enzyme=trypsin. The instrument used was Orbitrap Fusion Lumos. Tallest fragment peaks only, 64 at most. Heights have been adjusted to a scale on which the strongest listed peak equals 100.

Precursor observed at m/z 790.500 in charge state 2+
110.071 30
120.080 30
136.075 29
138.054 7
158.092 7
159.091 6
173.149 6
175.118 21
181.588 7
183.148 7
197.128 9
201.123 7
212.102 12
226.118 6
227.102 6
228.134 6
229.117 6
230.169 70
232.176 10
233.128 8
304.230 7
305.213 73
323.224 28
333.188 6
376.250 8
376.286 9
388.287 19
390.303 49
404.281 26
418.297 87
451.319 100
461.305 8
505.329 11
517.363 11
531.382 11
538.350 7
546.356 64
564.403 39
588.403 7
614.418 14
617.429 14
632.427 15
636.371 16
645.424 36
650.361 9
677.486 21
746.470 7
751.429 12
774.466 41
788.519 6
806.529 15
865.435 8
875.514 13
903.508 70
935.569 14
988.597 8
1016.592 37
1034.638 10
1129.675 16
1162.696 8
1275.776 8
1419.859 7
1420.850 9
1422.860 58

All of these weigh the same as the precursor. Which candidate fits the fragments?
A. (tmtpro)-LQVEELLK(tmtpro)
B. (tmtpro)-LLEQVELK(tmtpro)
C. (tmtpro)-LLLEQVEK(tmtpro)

A. Matched fragment ions of the b and y series: 14 for A, 7 for B and 5 for C.

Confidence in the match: probable, 90%
Alternatives: (tmtpro)-LQVEEILK(tmtpro) (outside chance, 5%)
Interpreted peaks for the first candidate:
| m/z | ion |
|---|---|
| 201.123 | int VE-CO |
| 228.134 | int QV |
| 229.117 | int VE |
| 305.213 | tag ion |
| 390.303 | a1 |
| 418.297 | b1 |
| 451.319 | y1 |
| 546.356 | b2 |
| 564.403 | y2 |
| 617.429 | a3 |
| 645.424 | b3 |
| 677.486 | y3 |
| 746.470 | a4 |
| 774.466 | b4 |
| 788.519 | y4-H2O |
| 806.529 | y4 |
| 875.514 | a5 |
| 903.508 | b5 |
| 935.569 | y5 |
| 988.597 | a6 |
| 1016.592 | b6 |
| 1034.638 | y6 |
| 1129.675 | b7 |
| 1162.696 | y7 |